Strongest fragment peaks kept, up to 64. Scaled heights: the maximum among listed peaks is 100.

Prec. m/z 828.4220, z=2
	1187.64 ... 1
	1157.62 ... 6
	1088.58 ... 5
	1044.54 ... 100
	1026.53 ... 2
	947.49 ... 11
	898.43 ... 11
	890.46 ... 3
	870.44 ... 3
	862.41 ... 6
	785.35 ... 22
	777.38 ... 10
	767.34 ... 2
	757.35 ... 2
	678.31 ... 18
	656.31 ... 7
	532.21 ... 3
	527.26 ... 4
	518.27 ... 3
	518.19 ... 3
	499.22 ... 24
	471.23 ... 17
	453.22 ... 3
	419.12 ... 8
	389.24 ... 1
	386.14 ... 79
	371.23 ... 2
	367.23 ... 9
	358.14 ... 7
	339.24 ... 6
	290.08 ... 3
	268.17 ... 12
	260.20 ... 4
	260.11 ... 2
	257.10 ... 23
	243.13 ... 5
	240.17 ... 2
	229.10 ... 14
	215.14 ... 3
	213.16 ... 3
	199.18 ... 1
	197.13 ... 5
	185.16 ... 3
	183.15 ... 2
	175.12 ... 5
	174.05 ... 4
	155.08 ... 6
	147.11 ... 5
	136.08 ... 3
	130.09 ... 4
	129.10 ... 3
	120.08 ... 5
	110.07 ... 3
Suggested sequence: C[+39.9949]LEILPGLVC[+57.0215]EEIK
Confidence: 0.75
Could also be: other, 0.25
Fragment matches:
	1187.64 ... 1 unknown
	1157.62 ... 6 y10+
	1088.58 ... 5 unknown
	1044.54 ... 100 y9+
	1026.53 ... 2 y9-H2O+
	947.49 ... 11 y8+
	898.43 ... 11 unknown
	890.46 ... 3 y7+
	870.44 ... 3 unknown
	862.41 ... 6 unknown
	785.35 ... 22 unknown
	777.38 ... 10 y6+
	767.34 ... 2 unknown
	757.35 ... 2 unknown
	678.31 ... 18 y5+
	656.31 ... 7 internal PGLVC[+57.0215]E
	532.21 ... 3 internal C[+57.0215]EEI
	527.26 ... 4 internal PGLVC[+57.0215]
	518.27 ... 3 unknown
	518.19 ... 3 internal VC[+57.0215]EE
	499.22 ... 24 b4+
	471.23 ... 17 a4+
	453.22 ... 3 unknown
	419.12 ... 8 internal C[+57.0215]EE
	389.24 ... 1 y3+
	386.14 ... 79 b3+
	371.23 ... 2 y3-H2O+
	367.23 ... 9 internal PGLV
	358.14 ... 7 a3+
	339.24 ... 6 unknown
	290.08 ... 3 internal C[+57.0215]E
	268.17 ... 12 internal LPG
	260.20 ... 4 y2+
	260.11 ... 2 internal VC[+57.0215]
	257.10 ... 23 b2+
	243.13 ... 5 internal LE
	240.17 ... 2 unknown
	229.10 ... 14 a2+
	215.14 ... 3 internal LE-CO
	213.16 ... 3 internal LV
	199.18 ... 1 unknown
	197.13 ... 5 unknown
	185.16 ... 3 internal LV-CO
	183.15 ... 2 unknown
	175.12 ... 5 unknown
	174.05 ... 4 unknown
	155.08 ... 6 internal PG
	147.11 ... 5 y1+
	136.08 ... 3 unknown
	130.09 ... 4 y1-NH3+
	129.10 ... 3 y1-H2O+
	120.08 ... 5 unknown
	110.07 ... 3 unknown

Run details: The study's record names Spodoptera frugiperda and Trichoplusia ni. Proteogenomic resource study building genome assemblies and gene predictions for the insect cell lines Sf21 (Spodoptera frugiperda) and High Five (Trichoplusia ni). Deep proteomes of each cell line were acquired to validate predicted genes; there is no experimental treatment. Conditions of this sample: strain: Sf21; material: cells; extract: tryptic peptides, high pH reversed-phase prefractionated; method: MaxQuant Andromeda peak list, HCD FTMS. The digesting enzyme was trypsin. Peaks come from MaxQuant's processed lists, in which most multiply charged fragments are given as 1+.